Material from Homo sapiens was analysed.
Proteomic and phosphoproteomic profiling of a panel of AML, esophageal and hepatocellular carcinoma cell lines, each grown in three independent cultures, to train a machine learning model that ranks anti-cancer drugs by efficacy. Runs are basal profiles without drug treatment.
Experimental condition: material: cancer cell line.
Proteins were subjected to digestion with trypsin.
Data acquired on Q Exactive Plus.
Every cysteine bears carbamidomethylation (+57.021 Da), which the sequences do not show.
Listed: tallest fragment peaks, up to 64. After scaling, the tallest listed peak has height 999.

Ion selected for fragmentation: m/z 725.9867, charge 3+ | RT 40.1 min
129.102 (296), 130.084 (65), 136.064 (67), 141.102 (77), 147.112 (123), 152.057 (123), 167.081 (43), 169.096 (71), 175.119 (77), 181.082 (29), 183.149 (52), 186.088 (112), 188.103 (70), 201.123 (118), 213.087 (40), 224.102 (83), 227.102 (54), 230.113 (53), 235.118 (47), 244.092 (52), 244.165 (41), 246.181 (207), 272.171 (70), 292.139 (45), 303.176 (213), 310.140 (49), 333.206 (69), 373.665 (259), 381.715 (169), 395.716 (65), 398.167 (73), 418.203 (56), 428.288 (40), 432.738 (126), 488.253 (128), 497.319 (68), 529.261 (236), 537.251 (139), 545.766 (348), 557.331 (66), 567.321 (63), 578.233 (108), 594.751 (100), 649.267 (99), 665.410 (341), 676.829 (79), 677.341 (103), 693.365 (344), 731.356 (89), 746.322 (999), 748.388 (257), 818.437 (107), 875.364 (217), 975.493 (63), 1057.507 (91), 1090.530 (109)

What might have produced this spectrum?
RPLEAGS(+79.97)PGQDLEPACDGAR
Estimated probability: 99%

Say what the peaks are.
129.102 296 unknown
130.084 65 unknown
136.064 67 unknown
141.102 77 int. PA-CO
147.112 123 unknown
152.057 123 unknown
167.081 43 unknown
169.096 71 int. PA
175.119 77 y1
181.082 29 unknown
183.149 52 unknown
186.088 112 int. GQ
188.103 70 unknown
201.123 118 unknown
213.087 40 unknown
224.102 83 unknown
227.102 54 int. EP
230.113 53 unknown
235.118 47 unknown
244.092 52 int. QD
244.165 41 unknown
246.181 207 unknown
272.171 70 unknown
292.139 45 unknown
303.176 213 y3
310.140 49 unknown
333.206 69 unknown
373.665 259 y7²⁺
381.715 169 unknown
395.716 65 b8-H3PO4²⁺
398.167 73 int. PGQD
418.203 56 y4
428.288 40 unknown
432.738 126 unknown
488.253 128 b10-H3PO4²⁺
497.319 68 unknown
529.261 236 unknown
537.251 139 unknown
545.766 348 b11-H3PO4²⁺
557.331 66 unknown
567.321 63 b5
578.233 108 y5
594.751 100 b11²⁺
649.267 99 y6
665.410 341 unknown
676.829 79 unknown
677.341 103 unknown
693.365 344 b7-H3PO4
731.356 89 unknown
746.322 999 y7
748.388 257 unknown
818.437 107 unknown
875.364 217 y8
975.493 63 b10-H3PO4
1057.507 91 unknown
1090.530 109 b11-H3PO4

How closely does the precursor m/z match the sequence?
The theoretical value, m/z 725.9878, yields a relative error of -1.5 ppm.